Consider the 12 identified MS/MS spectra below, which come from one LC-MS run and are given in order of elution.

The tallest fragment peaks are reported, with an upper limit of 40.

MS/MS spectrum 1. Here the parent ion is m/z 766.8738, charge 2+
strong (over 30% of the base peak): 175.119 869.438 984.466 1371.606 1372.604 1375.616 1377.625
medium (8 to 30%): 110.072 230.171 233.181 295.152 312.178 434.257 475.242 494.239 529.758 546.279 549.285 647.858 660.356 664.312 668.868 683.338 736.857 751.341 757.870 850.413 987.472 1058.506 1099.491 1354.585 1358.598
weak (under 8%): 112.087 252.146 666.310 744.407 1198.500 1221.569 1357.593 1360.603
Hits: {"[+304.2071]-EDDSVHAYHR": "almost certain"}
Molecular formula: C59[13C]7H98N18[15N]2O22
Protein's organism: Homo sapiens
Order not shown by the fragments: none
Ions assigned: y1+ at 175.119, y2+ at 312.178, y3+ at 475.242, y4+ at 546.279, y5+ at 683.338, y7+ at 869.438, y8+ at 984.466, y9+ at 1099.491, b1+ at 434.257, b2+ at 549.285, b3+ at 664.312, b4+ at 751.341, b5+ at 850.413, b6+ at 987.472, b6++ at 494.239, b7+ at 1058.506, b7++ at 529.758, b8+ at 1221.569, y2-NH3+ at 295.152, y5-NH3+ at 666.310, precursor-H2O++ at 757.870, immonium H at 110.072, immonium R-NH3 at 112.087

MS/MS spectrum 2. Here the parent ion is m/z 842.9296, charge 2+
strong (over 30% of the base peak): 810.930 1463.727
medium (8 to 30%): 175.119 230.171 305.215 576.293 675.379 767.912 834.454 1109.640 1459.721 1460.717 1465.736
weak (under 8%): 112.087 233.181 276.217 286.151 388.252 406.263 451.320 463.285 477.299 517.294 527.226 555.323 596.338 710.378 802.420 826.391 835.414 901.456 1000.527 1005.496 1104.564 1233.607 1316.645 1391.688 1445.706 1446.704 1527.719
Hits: {"[+304.2071]-M[+15.9949]EVNSESTALQR": "highly likely"}
Molecular formula: C62[13C]7H118N18[15N]2O26S
Protein's organism: Homo sapiens
Order not shown by the fragments: N4-E6, S7-Q11
Ions assigned: y1+ at 175.119, y6+ at 675.379, y9+ at 1005.496, y10+ at 1104.564, y11+ at 1233.607, y2-NH3+ at 286.151, b2-CH4SO+ at 517.294, precursor-CH4SO++ at 810.930, immonium R-NH3 at 112.087, cleaved tag at 305.215

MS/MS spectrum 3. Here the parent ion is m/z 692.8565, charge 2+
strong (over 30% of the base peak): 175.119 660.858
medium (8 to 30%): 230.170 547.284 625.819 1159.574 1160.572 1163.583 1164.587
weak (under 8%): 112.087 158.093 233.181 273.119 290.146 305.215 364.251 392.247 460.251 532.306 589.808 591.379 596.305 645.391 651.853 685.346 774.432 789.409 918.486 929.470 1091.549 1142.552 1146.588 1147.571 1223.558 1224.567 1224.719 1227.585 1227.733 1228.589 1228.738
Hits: {"[+304.2071]-SGM[+15.9949]LESGIDR": "almost certain"}
Molecular formula: C50[13C]7H98N14[15N]2O21S
Protein's organism: Homo sapiens
Order not shown by the fragments: G2-M3, L4-E5, G7-I8
Ions assigned: y1+ at 175.119, y2+ at 290.146, y4+ at 460.251, y5+ at 547.284, y7+ at 789.409, b1+ at 392.247, b3+ at 596.305, y1-NH3+ at 158.093, y2-NH3+ at 273.119, y9-CH4SO+ at 929.470, b3-CH4SO+ at 532.306, b4-CH4SO+ at 645.391, b5-CH4SO+ at 774.432, b7-CH4SO+ at 918.486, a1+ at 364.251, precursor-CH4SO++ at 660.858, immonium R-NH3 at 112.087, cleaved tag at 305.215

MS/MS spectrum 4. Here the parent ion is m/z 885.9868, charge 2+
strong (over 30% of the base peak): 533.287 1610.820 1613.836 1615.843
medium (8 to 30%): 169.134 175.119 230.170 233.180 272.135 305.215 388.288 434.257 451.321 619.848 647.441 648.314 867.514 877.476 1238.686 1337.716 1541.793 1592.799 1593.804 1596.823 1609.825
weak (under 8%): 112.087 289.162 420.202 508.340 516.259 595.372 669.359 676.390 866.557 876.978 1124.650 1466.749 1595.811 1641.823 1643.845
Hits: {"[+304.2071]-EK[+304.2071]QEDIMNR": "almost certain"}
Molecular formula: C62[13C]14H129N17[15N]4O24S
Protein's organism: Homo sapiens
Order not shown by the fragments: Q3-E4
Ions assigned: y1+ at 175.119, y2+ at 289.162, y3+ at 420.202, y4+ at 533.287, y5+ at 648.314, y8+ at 1337.716, y8++ at 669.359, b1+ at 434.257, b2+ at 866.557, b5+ at 1238.686, b5++ at 619.848, b6++ at 676.390, y2-NH3+ at 272.135, y4-NH3+ at 516.259, precursor-H2O++ at 876.978, precursor-NH3++ at 877.476, immonium R-NH3 at 112.087, cleaved tag at 305.215

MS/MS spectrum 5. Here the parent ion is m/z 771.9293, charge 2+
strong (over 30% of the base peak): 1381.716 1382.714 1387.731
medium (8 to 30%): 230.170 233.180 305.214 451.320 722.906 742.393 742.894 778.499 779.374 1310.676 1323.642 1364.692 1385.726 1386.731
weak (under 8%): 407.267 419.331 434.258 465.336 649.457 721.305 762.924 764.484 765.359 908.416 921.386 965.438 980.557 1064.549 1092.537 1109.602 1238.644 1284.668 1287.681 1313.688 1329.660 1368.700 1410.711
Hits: {"[+304.2071]-EETDEALK[+304.2071]": "almost certain"}
Molecular formula: C54[13C]14H113N11[15N]4O24
Protein's organism: Influenza A
Order not shown by the fragments: T3-D4, A6-L7
Ions assigned: y1+ at 451.320, y4+ at 764.484, y6+ at 980.557, y7+ at 1109.602, b1+ at 434.258, b4+ at 779.374, b5+ at 908.416, b7+ at 1092.537, a7+ at 1064.549, precursor-H2O++ at 762.924, cleaved tag at 305.214

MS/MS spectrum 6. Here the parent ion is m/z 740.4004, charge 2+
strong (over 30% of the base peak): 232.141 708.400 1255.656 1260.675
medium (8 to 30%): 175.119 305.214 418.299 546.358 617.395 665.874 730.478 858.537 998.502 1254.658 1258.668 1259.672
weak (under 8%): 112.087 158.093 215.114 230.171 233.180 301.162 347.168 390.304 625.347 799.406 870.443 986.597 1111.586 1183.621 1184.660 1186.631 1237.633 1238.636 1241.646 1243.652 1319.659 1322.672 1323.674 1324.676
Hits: {"[+304.2071]-LQALQQM[+15.9949]DGR": "almost certain"}
Molecular formula: C55[13C]7H107N17[15N]2O20S
Protein's organism: Homo sapiens
Order not shown by the fragments: none
Ions assigned: y1+ at 175.119, y2+ at 232.141, y3+ at 347.168, b1+ at 418.299, b2+ at 546.358, b3+ at 617.395, b4+ at 730.478, b5+ at 858.537, b6+ at 986.597, y1-NH3+ at 158.093, y2-NH3+ at 215.114, y7-CH4SO+ at 799.406, y8-CH4SO+ at 870.443, y9-CH4SO+ at 998.502, b8-CH4SO+ at 1184.660, a1+ at 390.304, precursor-CH4SO++ at 708.400, immonium R-NH3 at 112.087, cleaved tag at 305.214

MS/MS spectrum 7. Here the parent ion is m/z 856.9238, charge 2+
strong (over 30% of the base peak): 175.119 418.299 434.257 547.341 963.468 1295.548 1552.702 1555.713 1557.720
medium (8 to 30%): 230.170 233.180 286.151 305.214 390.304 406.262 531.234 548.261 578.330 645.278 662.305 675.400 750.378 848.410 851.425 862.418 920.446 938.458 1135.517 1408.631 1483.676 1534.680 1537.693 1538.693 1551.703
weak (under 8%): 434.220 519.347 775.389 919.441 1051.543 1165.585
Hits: {"[+304.2071]-LC[+57.0215]GDTSLNNMQR": "almost certain"}
Molecular formula: C62[13C]7H118N20[15N]2O24S2
Protein's organism: Homo sapiens
Order not shown by the fragments: G3-D4, M10-Q11
Ions assigned: y1+ at 175.119, y3+ at 434.220, y4+ at 548.261, y5+ at 662.305, y6+ at 775.389, y7+ at 862.418, y8+ at 963.468, y10+ at 1135.517, y11+ at 1295.548, b1+ at 418.299, b2+ at 578.330, b4+ at 750.378, b5+ at 851.425, b6+ at 938.458, b7+ at 1051.543, b8+ at 1165.585, y2-NH3+ at 286.151, y4-NH3+ at 531.234, y5-NH3+ at 645.278, b6-H2O+ at 920.446, a1+ at 390.304, precursor-NH3++ at 848.410, cleaved tag at 305.214

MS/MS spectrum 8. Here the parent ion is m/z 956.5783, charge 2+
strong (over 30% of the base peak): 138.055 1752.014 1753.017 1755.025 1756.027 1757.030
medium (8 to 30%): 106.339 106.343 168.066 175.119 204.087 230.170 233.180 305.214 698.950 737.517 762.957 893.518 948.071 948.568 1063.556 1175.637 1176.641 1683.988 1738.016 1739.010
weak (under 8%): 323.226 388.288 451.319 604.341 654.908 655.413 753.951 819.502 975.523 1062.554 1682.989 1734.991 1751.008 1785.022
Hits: {"[+304.2071]-K[+304.2071]LSSNAVSQITR": "highly likely"}
Molecular formula: C70[13C]14H148N20[15N]4O25
Protein's organism: Homo sapiens
Order not shown by the fragments: S4-V7, S8-T11
Ions assigned: y1+ at 175.119, y5+ at 604.341, y9+ at 975.523, y10+ at 1062.554, y11+ at 1175.637, b1+ at 737.517, b7++ at 654.908, precursor-NH3++ at 948.071, cleaved tag at 305.214, b7++ iso1 at 655.413, precursor-NH3++ iso1 at 948.568, y10+ iso1 at 1063.556, y11+ iso1 at 1176.641

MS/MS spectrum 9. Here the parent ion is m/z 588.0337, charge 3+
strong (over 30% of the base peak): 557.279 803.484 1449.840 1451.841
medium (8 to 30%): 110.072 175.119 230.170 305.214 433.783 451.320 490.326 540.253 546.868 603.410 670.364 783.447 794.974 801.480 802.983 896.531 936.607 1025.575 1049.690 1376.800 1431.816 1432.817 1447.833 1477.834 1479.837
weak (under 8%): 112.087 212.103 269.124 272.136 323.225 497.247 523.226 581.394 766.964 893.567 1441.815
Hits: {"[+304.2071]-K[+304.2071]ELLLPGNNR": "almost certain"}
Molecular formula: C66[13C]14H138N18[15N]4O21
Protein's organism: Homo sapiens
Order not shown by the fragments: P6-N9
Ions assigned: y1+ at 175.119, y5+ at 557.279, y6+ at 670.364, y7+ at 783.447, y8+ at 896.531, y9+ at 1025.575, b2++ at 433.783, b3++ at 490.326, b4++ at 546.868, b5++ at 603.410, y2-NH3+ at 272.136, y5-NH3+ at 540.253, int(PGN) at 269.124, immonium R-NH3 at 112.087, cleaved tag at 305.214

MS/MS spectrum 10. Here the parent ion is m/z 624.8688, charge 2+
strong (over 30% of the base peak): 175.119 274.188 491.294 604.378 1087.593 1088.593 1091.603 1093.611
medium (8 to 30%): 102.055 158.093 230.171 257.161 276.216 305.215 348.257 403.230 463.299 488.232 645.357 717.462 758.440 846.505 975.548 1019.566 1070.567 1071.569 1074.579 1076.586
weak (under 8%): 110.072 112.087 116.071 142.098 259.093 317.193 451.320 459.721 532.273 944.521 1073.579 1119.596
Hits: {"[+304.2071]-WLIEEVR": "almost certain"}
Molecular formula: C52[13C]7H94N12[15N]2O15
Order not shown by the fragments: none
Ions assigned: y1+ at 175.119, y2+ at 274.188, y3+ at 403.230, y4+ at 532.273, y5+ at 645.357, y6+ at 758.440, b1+ at 491.294, b2+ at 604.378, b3+ at 717.462, b4+ at 846.505, b5+ at 975.548, y1-NH3+ at 158.093, y2-NH3+ at 257.161, a1+ at 463.299, int(EE) at 259.093, immonium E at 102.055, immonium R-NH3 at 112.087, cleaved tag at 305.215

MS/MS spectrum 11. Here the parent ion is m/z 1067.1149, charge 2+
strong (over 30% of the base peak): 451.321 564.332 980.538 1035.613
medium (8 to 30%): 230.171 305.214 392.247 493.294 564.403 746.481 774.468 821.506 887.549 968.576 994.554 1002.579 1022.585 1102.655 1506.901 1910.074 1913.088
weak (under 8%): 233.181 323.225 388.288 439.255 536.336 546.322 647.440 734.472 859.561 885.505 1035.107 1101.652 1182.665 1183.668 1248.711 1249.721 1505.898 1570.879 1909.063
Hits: {"[+304.2071]-STAPLLDVFSSM[+15.9949]LK[+304.2071]": "almost certain"}
Molecular formula: C84[13C]14H163N17[15N]4O28S
Protein's organism: Homo sapiens
Order not shown by the fragments: P4-L5, S10-M12
Ions assigned: y1+ at 451.321, y2+ at 564.403, y5+ at 885.505, b1+ at 392.247, b2+ at 493.294, b3+ at 564.332, b5+ at 774.468, b6+ at 887.549, b7+ at 1002.579, b8+ at 1101.652, b9+ at 1248.711, y3-CH4SO+ at 647.440, y4-CH4SO+ at 734.472, y5-CH4SO+ at 821.506, y6-CH4SO+ at 968.576, y8-CH4SO+ at 1182.665, y11-CH4SO+ at 1505.898, b3-H2O+ at 546.322, a3+ at 536.336, a6+ at 859.561, precursor-CH4SO++ at 1035.107, int(PLLD) at 439.255, cleaved tag at 305.214, b8+ iso1 at 1102.655, y8-CH4SO+ iso1 at 1183.668, b9+ iso1 at 1249.721

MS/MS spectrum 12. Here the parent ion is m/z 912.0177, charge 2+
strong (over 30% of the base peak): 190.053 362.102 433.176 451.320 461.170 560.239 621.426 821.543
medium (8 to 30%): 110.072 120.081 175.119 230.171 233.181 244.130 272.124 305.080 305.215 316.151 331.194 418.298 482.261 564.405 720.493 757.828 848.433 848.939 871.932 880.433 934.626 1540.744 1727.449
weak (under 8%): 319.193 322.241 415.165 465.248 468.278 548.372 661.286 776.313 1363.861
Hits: {"[+42.0106]-M[+15.9949]DGVVTDLITVGLK[+304.2071]": "highly likely"}
Molecular formula: C74[13C]7H140N16[15N]2O26S
Protein's organism: Homo sapiens
Order not shown by the fragments: none
Ions assigned: y1+ at 451.320, y2+ at 564.405, y3+ at 621.426, y4+ at 720.493, y5+ at 821.543, y6+ at 934.626, b1+ at 190.053, b2+ at 305.080, b3+ at 362.102, b4+ at 461.170, b5+ at 560.239, b6+ at 661.286, b7+ at 776.313, a4+ at 433.176, int(DGV) at 272.124, int(VTD) at 316.151, cleaved tag at 305.215

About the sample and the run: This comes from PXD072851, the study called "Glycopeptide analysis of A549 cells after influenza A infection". Conditions of this sample: organism: Homo sapiens; influenza A virus; strain: A549; material: cells; fraction: F14. Peptides were generated by digestion with trypsin. Which fragmentation method? HCD.